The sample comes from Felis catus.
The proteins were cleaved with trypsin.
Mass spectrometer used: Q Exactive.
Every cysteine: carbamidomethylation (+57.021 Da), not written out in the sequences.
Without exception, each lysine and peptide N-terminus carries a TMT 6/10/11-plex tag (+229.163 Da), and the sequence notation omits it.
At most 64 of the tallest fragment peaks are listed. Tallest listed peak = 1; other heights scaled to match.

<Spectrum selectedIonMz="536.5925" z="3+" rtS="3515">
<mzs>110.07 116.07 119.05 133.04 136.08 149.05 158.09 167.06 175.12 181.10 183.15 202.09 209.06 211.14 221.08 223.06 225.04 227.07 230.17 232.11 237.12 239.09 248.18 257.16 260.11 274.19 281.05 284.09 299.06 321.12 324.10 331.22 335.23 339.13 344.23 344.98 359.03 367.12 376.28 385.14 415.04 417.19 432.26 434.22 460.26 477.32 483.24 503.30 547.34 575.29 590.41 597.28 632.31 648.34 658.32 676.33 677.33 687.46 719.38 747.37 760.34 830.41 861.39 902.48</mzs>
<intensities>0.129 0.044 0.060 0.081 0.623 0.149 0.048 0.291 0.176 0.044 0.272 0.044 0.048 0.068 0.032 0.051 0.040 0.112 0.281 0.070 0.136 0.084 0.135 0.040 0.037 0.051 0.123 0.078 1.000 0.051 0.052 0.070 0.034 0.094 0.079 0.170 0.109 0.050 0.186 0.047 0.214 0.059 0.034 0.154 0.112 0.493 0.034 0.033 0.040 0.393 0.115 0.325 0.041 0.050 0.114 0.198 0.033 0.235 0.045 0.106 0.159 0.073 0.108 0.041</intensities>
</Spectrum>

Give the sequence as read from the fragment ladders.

The precursor at m/z 536.5925 with charge 3+ has a neutral mass of 1606.756 Da.

y series, read from the C-terminus, starting from water plus a proton (19.018):
y1 175.12: +156.10 = R
y2 274.19: +99.07 = V
y3 434.22: +160.03 = C(+57.02)
y4 597.28: +163.06 = Y
y5 760.34: +163.06 = Y
y6 861.39: +101.05 = T
Intact peptide (MH+) less the final y ion: 746.37 = a gap (residues unknown)

The b-ion series, read from the N-terminus, with a start of 1.007 (one proton):
b1 331.22: +330.21 = T with the terminal +229.16
b2 460.26: +129.04 = E
b3 575.29: +115.03 = D
b4 676.33: +101.04 = T
b5 747.37: +71.04 = A

The matched peptide reads TEDTATYYCVR and has a calculated mass of 1606.750 Da.

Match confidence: 0.99
Matched peaks: 175.12 = y1, 274.19 = y2, 434.22 = y3, 597.28 = y4, 760.34 = y5, 861.39 = y6, 331.22 = b1, 460.26 = b2, 575.29 = b3, 676.33 = b4, 747.37 = b5, 158.09 = y1-NH3, 257.16 = y2-NH3, 417.19 = y3-NH3, 658.32 = b4-H2O, 830.41 = b6-H2O, 432.26 = a2, 648.34 = a4, 719.38 = a5, 133.04 = C(cam) immonium, 136.08 = Y immonium, 230.17 = intact tag